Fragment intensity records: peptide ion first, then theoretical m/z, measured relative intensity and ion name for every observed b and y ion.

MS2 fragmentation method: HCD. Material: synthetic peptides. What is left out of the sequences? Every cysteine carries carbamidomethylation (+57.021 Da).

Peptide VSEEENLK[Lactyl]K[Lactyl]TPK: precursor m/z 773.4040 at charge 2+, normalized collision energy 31
1446.732: 2.0 y11
1359.700: 16.3 y10
1230.658: 37.4 y9
1101.615: 44.3 y8
972.572: 51.1 y7
858.529: 15.5 y6
745.445: 100.0 y5
723.870: 0.8 y11(2+)
700.351: 7.4 b11(2+)
688.278: 8.4 b6
601.301: 0.4 b9(2+)
574.235: 0.7 b5
551.311: 3.9 y8(2+)
545.329: 32.8 y4
486.790: 0.8 y7(2+)
345.213: 69.3 y3
316.150: 10.3 b3
244.166: 93.4 y2
187.108: 20.8 b2
147.113: 37.0 y1

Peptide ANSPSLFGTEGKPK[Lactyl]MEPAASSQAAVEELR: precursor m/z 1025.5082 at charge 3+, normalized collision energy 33
1885.932: 37.3 y17
1588.764: 18.4 y15
1457.723: 19.6 y14
1328.680: 100.0 y13
1253.118: 7.1 y23(2+)
1231.628: 12.6 y12
1180.065: 7.1 b23(2+)
1179.584: 11.2 y22(2+)
1160.591: 30.1 y11
1089.553: 26.3 y10
1002.521: 21.1 y9
915.489: 8.2 y8
787.431: 24.6 y7
716.394: 16.4 y6
645.357: 11.0 y5
546.288: 13.2 y4
417.246: 18.1 y3
288.203: 18.5 y2
273.119: 8.8 b3
186.087: 24.6 b2
175.119: 27.3 y1

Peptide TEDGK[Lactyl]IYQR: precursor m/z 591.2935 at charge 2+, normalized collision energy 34
1080.532: 7.9 y8
1007.468: 1.1 b8
951.489: 100.0 y7
836.462: 50.4 y6
779.441: 11.2 y5
603.262: 1.8 b5
579.325: 43.4 y4
466.241: 39.6 y3
403.146: 1.0 b4
390.224: 1.3 y5(2+)
346.124: 5.7 b3
303.178: 11.0 y2
231.098: 24.8 b2
175.119: 19.0 y1

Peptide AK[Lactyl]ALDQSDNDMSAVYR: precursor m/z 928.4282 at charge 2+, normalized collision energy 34
1584.696: 47.5 y14
1513.659: 42.3 y13
1400.575: 67.4 y12
1285.548: 43.3 y11
1157.489: 70.7 y10
1070.457: 26.9 y9
955.430: 39.2 y8
841.387: 11.3 y7
841.372: 11.3 b15(2+)
726.360: 34.9 y6
595.320: 17.9 y5
571.309: 5.4 b5
508.288: 12.6 y4
456.282: 6.0 b4
437.251: 12.3 y3
343.198: 100.0 b3
338.182: 24.0 y2
272.160: 99.9 b2
175.119: 18.1 y1

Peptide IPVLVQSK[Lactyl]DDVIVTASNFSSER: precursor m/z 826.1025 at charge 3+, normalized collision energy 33
1266.694: 47.4 b11
1210.606: 24.4 y11
1167.626: 71.7 b10
1097.522: 59.1 y10
1052.599: 11.2 b9
998.454: 100.0 y9
897.406: 63.3 y8
826.369: 82.1 y7
739.337: 25.2 y6
737.456: 7.9 b7
650.424: 20.9 b6
633.851: 11.6 b11(2+)
625.294: 10.2 y5
584.316: 11.3 b10(2+)
522.365: 22.0 b5
478.226: 19.5 y4
469.289: 8.3 b8(2+)
423.297: 7.5 b4
391.194: 8.5 y3
313.151: 6.8 y5(2+)
310.213: 19.1 b3
211.144: 16.6 b2
175.119: 63.9 y1

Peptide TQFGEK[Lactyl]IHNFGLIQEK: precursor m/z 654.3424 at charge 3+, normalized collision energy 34
1398.774: 2.1 y11
1198.658: 15.9 y10
1085.574: 52.4 y9
948.515: 36.4 y8
866.457: 43.5 y14(2+)
834.472: 20.8 y7
792.923: 34.9 y13(2+)
764.412: 30.5 y12(2+)
699.891: 10.9 y11(2+)
687.404: 20.5 y6
630.382: 5.7 y5
599.833: 4.9 y10(2+)
543.291: 13.9 y9(2+)
517.298: 18.0 y4
404.214: 22.2 y3
377.182: 9.9 b3
276.155: 22.3 y2
259.153: 3.2 y4(2+)
230.114: 100.0 b2
147.113: 20.3 y1

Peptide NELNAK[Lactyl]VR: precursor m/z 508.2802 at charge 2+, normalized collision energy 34
901.510: 4.2 y7
772.468: 92.3 y6
659.383: 100.0 y5
545.341: 37.3 y4
542.257: 1.5 b5
474.303: 20.0 y3
357.177: 14.8 b3
274.187: 15.9 y2
244.093: 48.7 b2
175.119: 30.4 y1

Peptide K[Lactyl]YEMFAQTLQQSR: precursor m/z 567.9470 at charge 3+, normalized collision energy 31
1312.624: 0.8 b10
1184.566: 0.6 b9
1078.564: 0.7 y9
1071.482: 0.4 b8
970.434: 4.6 b7
931.496: 2.8 y8
860.458: 16.9 y7
842.375: 19.6 b6
771.338: 27.8 b5
764.361: 0.6 b12(2+)
732.400: 59.2 y6
631.352: 42.7 y5
624.270: 28.9 b4
539.786: 0.2 y9(2+)
536.244: 2.3 b8(2+)
518.268: 100.0 y4
493.229: 37.0 b3
485.721: 1.0 b7(2+)
430.733: 0.2 y7(2+)
421.691: 5.6 b6(2+)
390.210: 35.3 y3
386.173: 0.8 b5(2+)
366.704: 0.2 y6(2+)
364.187: 19.5 b2
316.180: 4.5 y5(2+)
312.639: 0.6 b4(2+)
262.151: 12.5 y2
259.638: 2.1 y4(2+)
175.119: 19.8 y1

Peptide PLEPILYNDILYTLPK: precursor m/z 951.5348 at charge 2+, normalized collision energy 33
1691.925: 3.5 y14
1562.883: 31.2 y13
1465.830: 4.2 y12
1352.746: 25.8 y11
1281.709: 2.8 b11
1239.662: 28.8 y10
1168.625: 4.0 b10
1076.599: 16.8 y9
1055.541: 8.0 b9
962.556: 5.0 y8
847.529: 7.7 y7
826.471: 3.3 b7
781.945: 7.6 y13(2+)
734.445: 7.8 y6
663.408: 8.1 b6
621.361: 14.1 y5
550.324: 9.3 b5
458.297: 10.5 y4
437.239: 9.6 b4
357.250: 9.3 y3
340.187: 58.2 b3
244.166: 58.2 y2
211.144: 100.0 b2
147.113: 10.2 y1

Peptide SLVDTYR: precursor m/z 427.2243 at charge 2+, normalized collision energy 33
766.409: 2.3 y6
653.325: 100.0 y5
554.257: 62.1 y4
439.230: 62.0 y3
338.182: 5.1 y2
327.166: 0.2 y5(2+)
300.192: 0.7 b3
201.123: 35.7 b2
175.119: 21.5 y1

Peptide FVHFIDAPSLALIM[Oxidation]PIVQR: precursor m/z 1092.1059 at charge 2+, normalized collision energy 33
1800.009: 5.8 y16
1652.940: 6.9 y15
1539.856: 10.9 y14
1424.829: 11.6 y13
1424.794: 11.6 b13
1353.792: 27.5 y12
1198.625: 3.4 b11
1056.623: 4.7 y9
969.037: 3.8 y17(2+)
830.420: 16.8 b7
759.382: 14.9 b6
644.355: 9.1 b5
612.383: 16.0 y5
531.271: 33.8 b4
402.246: 6.3 y3
384.203: 100.0 b3
303.178: 3.2 y2
175.119: 16.6 y1